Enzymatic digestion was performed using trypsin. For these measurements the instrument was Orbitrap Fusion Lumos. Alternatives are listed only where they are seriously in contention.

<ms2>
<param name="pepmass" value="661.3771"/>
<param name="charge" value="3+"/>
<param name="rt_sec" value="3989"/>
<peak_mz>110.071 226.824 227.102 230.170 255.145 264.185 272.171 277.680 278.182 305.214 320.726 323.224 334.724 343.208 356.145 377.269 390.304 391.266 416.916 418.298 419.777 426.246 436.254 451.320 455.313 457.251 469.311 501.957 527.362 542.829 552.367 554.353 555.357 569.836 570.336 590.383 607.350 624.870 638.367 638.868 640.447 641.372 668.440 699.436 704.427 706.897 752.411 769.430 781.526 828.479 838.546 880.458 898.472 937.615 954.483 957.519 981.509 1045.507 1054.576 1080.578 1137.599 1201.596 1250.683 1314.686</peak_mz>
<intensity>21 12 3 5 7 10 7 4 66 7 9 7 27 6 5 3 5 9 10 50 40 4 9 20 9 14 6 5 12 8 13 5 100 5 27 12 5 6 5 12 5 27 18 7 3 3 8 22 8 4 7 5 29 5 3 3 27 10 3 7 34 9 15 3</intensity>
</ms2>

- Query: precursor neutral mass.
  M = (m/z − 1.00728) × 3 = 1981.109 Da.

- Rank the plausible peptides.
  (+304.21)-LHILGVM(+15.99)EQAINAPR
Certainty: 99%

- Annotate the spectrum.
  110.071: H immonium, 255.145: y2-NH3, 272.171: y2, 278.182: b2 2+, 305.214: intact tag, 334.724: b3 2+, 343.208: y3, 390.304: a1, 391.266: b4 2+, 418.298: b1, 419.777: b5 2+, 457.251: y4, 469.311: b6 2+, 527.362: a2, 542.829: b7 2+, 555.357: b2, 570.336: y5, 607.350: b8 2+, 640.447: a3, 641.372: y6, 668.440: b3, 706.897: b10 2+, 752.411: y7-NH3, 769.430: y7, 781.526: b4, 838.546: b5, 880.458: y8-H2O, 898.472: y8, 937.615: b6, 981.509: y9-CH4SO, 1045.507: y9, 1080.578: y10-CH4SO, 1137.599: y11-CH4SO, 1201.596: y11, 1250.683: y12-CH4SO, 1314.686: y12